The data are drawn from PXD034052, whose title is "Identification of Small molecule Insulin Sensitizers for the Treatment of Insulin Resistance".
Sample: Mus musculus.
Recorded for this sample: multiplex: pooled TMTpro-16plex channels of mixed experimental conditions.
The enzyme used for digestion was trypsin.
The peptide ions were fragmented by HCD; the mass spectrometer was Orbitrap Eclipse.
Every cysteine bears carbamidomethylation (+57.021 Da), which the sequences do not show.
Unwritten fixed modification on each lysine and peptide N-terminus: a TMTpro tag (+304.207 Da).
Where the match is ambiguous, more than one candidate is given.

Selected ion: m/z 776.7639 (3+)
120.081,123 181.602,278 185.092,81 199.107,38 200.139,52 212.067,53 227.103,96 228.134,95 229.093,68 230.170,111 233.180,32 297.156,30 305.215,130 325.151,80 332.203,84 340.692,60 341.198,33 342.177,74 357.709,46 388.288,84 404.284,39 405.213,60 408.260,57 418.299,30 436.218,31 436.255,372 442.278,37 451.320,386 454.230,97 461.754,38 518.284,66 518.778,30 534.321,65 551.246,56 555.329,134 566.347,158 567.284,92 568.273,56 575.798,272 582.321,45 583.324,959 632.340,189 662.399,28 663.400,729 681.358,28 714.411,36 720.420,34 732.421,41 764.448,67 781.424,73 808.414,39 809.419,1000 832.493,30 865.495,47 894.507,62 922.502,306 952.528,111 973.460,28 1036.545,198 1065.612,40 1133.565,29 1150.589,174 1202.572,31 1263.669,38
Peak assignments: 451.320 (y1) | 566.347 (y2) | 663.400 (y3) | 332.203 (y3²⁺) | 764.448 (y4) | 865.495 (y5) | 952.528 (y6) | 1065.612 (y7) | 436.255 (b1) | 583.324 (b2) | 809.419 (b4) | 922.502 (b5) | 1036.545 (b6) | 1150.589 (b7) | 1263.669 (b8) | 1133.565 (b7-NH3) | 408.260 (a1) | 555.329 (a2) | 781.424 (a4) | 894.507 (a5) | 199.107 (int TP) | 200.139 (int LN-CO) | 227.103 (int PE) | 228.134 (int LN) | 229.093 (int NN) | 342.177 (int LNN) | 454.230 (int PELN) | 568.273 (int PELNN) | 681.358 (int PELNNL) | 120.081 (immonium F) | 305.215 (intact tag)
Candidate sequences:
  MFPELNNLLSTTPDK (confidence 99%)
PTMs: only the fixed ones
Monoisotopic mass: 2327.2692 Da
Backbone bonds with an ion: 13 of 14
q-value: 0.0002
From protein: Elongator complex protein 6 (Elp6, Q8BK75)
Residues: 1-15
Species: Mus musculus
Observed mass: 2327.270 Da
Order not shown by the fragments: P3-E4